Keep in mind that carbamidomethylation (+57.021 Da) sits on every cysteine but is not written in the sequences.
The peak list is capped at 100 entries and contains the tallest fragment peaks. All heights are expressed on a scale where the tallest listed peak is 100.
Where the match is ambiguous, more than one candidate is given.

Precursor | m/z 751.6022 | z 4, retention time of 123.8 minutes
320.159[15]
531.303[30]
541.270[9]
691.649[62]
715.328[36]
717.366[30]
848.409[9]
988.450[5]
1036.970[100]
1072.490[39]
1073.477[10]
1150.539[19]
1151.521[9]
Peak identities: [(320.159, "int YGV"), (531.303, "y4+"), (541.270, "b5+"), (691.649, "y17+++"), (715.328, "y18+++"), (717.366, "y6+"), (848.409, "y7+"), (988.450, "y16++"), (1036.970, "y17++"), (1072.490, "y18++"), (1150.539, "y20++")]
Peptide candidates:
- ANQNLYGVAPYQETKGEEYMGEPMRK (prob. 0.90)
Modifications: none | Chemical formula: C130H199N35O43S2 | Calculated mass: 3002.3902 Da | Bonds covered: 8 of 25 | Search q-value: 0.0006 | Source protein: RNA polymerase-binding transcription factor DksA (dksA, Q88DX5) | Protein positions: 9-34 | Measured neutral mass: 3002.380 Da

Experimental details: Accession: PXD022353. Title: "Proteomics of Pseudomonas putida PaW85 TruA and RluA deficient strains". In terms of species, the sample is from Pseudomonas putida KT2440. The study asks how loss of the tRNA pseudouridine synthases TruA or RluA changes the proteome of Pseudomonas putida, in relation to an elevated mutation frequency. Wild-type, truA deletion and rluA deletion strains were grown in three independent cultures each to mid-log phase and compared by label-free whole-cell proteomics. Peptides were produced with trypsin as the protease. Tandem mass spectra were obtained on LTQ Orbitrap XL.